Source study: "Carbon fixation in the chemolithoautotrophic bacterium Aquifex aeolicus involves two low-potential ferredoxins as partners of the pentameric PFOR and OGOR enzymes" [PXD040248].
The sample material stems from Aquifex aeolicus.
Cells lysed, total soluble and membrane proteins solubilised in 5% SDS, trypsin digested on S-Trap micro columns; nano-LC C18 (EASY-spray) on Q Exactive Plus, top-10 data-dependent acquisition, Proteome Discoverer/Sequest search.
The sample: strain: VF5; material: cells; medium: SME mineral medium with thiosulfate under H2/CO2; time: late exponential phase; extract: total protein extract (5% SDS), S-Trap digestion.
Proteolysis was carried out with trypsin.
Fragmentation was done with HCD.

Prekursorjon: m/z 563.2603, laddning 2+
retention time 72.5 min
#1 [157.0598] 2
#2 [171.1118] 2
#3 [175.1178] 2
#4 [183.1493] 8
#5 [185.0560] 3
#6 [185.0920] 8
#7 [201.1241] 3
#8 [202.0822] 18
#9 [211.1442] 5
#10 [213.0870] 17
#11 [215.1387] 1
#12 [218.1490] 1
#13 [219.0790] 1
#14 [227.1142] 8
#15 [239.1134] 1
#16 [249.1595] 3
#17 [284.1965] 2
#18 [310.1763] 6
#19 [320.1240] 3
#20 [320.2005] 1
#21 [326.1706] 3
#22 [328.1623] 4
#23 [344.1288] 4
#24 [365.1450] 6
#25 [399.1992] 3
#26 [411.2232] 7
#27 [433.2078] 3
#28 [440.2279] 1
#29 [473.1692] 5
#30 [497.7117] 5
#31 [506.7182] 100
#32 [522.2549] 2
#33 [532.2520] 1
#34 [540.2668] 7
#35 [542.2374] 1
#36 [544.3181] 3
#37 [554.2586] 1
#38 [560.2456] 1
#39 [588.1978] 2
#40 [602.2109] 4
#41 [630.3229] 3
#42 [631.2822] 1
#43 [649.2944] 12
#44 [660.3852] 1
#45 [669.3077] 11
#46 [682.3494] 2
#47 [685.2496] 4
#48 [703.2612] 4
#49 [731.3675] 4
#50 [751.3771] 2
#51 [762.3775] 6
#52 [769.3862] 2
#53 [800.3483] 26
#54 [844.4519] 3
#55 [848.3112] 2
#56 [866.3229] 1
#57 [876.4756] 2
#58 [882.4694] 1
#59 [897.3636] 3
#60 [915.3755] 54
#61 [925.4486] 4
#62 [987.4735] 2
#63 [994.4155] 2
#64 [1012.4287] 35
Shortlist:
1) LPDMEETYK, probability 99%
Formula: C49H76N10O18S
Monoisotopic mass: 1124.5060 Da
Intensity explained: 71%
Backbone bonds with an ion: 7 of 8
Protein: Thiazole synthase (thiG, O67926)
Position in protein: 118-126
Protein's organism: Aquifex aeolicus
Precursor neutral mass: 1124.506 Da
Cleavage: one end was not made by the enzyme
Order not shown by the fragments: Y8-K9
What each peak is:
* 183.1493 = a2
* 185.0920 = internal PD-CO
* 211.1442 = b2
* 213.0870 = internal PD
* 310.1763 = y2
* 326.1706 = b3
* 344.1288 = internal PDM
* 411.2232 = y3
* 473.1692 = internal PDME
* 497.7117 = y8-H2O^2
* 506.7182 = y8^2
* 522.2549 = y4-H2O
* 540.2668 = y4
* 554.2586 = p-H2O^2
* 602.2109 = internal PDMEE
* 669.3077 = y5
* 703.2612 = internal PDMEET
* 800.3483 = y6
* 897.3636 = y7-H2O
* 915.3755 = y7
* 994.4155 = y8-H2O
* 1012.4287 = y8